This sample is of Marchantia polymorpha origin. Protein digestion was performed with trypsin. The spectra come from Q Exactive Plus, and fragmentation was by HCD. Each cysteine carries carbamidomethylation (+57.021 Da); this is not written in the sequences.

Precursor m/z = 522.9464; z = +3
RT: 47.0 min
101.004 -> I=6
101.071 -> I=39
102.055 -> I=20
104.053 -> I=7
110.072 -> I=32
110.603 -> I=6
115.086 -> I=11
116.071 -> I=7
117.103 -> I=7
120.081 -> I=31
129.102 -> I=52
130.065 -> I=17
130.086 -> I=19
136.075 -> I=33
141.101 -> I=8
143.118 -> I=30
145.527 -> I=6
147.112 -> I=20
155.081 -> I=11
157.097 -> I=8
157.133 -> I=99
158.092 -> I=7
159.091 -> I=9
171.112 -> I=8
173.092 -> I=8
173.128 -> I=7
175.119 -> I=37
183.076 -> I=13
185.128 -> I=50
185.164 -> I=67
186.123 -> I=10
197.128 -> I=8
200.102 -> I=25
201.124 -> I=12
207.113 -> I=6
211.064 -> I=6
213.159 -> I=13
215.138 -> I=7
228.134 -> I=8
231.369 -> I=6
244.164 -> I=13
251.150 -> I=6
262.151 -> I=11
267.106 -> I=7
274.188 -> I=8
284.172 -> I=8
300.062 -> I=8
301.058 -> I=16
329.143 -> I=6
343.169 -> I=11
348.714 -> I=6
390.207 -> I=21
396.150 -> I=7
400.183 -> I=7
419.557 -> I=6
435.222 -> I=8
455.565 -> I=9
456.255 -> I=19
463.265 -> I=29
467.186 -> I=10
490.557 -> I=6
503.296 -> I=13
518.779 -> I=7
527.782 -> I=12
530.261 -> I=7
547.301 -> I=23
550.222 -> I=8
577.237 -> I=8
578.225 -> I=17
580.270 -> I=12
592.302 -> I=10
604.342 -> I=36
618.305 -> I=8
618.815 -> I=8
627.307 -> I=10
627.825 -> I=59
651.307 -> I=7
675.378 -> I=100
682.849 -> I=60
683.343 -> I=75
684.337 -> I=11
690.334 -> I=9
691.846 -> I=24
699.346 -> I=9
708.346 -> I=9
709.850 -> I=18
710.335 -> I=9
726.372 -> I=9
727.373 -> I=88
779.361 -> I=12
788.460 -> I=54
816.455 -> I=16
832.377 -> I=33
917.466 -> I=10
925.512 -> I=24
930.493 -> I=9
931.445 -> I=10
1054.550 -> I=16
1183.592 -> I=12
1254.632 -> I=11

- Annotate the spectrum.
  y(1) +R 175.12, y(2) +S 262.15, y(3) +Q 390.21, y(4) +L 503.30, y(5) +T 604.34, y(6) +A 675.38, y(7) +L 788.46, y(8) +H 925.51, y(8)^2+ 463.27, y(9) +E 1054.55, y(9)^2+ 527.78, y(10) +E 1183.59, y(10)^2+ 592.30, y(11) +A 1254.63, y(11)^2+ 627.83, y(12)^2+ +Q 691.85, y(13)^2+ +A 727.37, b(2) +LA 185.13, b(7) 779.36, y(1)-17 158.09, y(9)-18^2+ 518.78, y(11)-18^2+ 618.82, y(12)-18^2+ 682.85, y(12)-17^2+ 683.34, a(2) 157.13, internal AT-18 155.08, internal AT 173.09, internal TL-18 197.13, internal AQ 200.10, internal TL 215.14, internal HL 251.15, internal EH 267.11, internal QAE 329.14, internal EEH 396.15, internal AQAE 400.18, internal AEEH 467.19, Imm-Q 101.07, Imm-E 102.06, Imm-H 110.07

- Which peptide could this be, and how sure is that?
  LAQAEEHLATLQSR - almost certain, 99%

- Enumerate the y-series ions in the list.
  y1, y2, y3, y4, y5, y6, y7, y8, y9, y10, y11, y12 and y13.

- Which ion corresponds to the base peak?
  Peak m/z 675.378 -> y(6): the last 6 residues (ATLQSR), charge 1+.